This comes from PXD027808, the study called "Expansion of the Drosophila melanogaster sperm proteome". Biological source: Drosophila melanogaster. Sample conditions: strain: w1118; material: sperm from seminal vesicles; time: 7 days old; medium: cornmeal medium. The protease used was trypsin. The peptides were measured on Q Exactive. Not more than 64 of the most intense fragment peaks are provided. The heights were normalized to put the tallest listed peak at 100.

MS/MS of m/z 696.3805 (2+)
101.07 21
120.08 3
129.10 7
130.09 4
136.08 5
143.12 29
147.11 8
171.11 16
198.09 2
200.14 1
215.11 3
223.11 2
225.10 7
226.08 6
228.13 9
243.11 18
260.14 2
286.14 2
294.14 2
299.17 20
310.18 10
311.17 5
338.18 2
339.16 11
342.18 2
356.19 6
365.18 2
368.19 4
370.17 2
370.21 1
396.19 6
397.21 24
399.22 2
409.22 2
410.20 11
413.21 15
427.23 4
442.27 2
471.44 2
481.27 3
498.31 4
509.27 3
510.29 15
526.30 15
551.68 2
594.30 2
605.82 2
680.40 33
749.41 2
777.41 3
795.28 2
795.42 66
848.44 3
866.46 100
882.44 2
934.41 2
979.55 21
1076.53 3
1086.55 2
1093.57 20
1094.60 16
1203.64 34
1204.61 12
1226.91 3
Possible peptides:
#1 AVQNLAN(+0.98)GLLSYK - high
Mods: deamidation on N7
Theoretical neutral mass: 1390.7456 Da
Mass error: +0.6 ppm
Share of listed intensity explained: 84%
Bond coverage: 10 of 12
Protein match: Male fertility factor kl3 (kl-3, A8Y5B7)
Precursor neutral mass: 1390.746 Da
Residues the ladder does not order: A1-V2, G8-L9
Fragment ions:
101.07 21 Imm-Q
120.08 3 ?
129.10 7 y1-H2O
130.09 4 y1-NH3
136.08 5 Imm-Y
143.12 29 a2
147.11 8 y1
171.11 16 b2
198.09 2 ?
200.14 1 int(VQ-CO)
215.11 3 int(QN-CO)
223.11 2 ?
225.10 7 ?
226.08 6 ?
228.13 9 int(VQ)
243.11 18 int(QN)
260.14 2 ?
286.14 2 int(N(+0.98)GL)
294.14 2 ?
299.17 20 b3
310.18 10 y2
311.17 5 ?
338.18 2 ?
339.16 11 ?
342.18 2 int(VQN)
356.19 6 int(QNL)
365.18 2 ?
368.19 4 ?
370.17 2 ?
370.21 1 ?
396.19 6 b4-NH3
397.21 24 y3
399.22 2 int(N(+0.98)GLL)
409.22 2 ?
410.20 11 ?
413.21 15 b4
427.23 4 int(QNLA)
442.27 2 ?
471.44 2 ?
481.27 3 y9-H2O²⁺
498.31 4 a5
509.27 3 b5-NH3
510.29 15 y4
526.30 15 b5
551.68 2 ?
594.30 2 ?
605.82 2 ?
680.40 33 y6
749.41 2 ?
777.41 3 y7-H2O
795.28 2 ?
795.42 66 y7
848.44 3 y8-H2O
866.46 100 y8
882.44 2 ?
934.41 2 ?
979.55 21 y9
1076.53 3 ?
1086.55 2 ?
1093.57 20 y10
1094.60 16 ?
1203.64 34 y11-H2O
1204.61 12 y11-NH3
1226.91 3 ?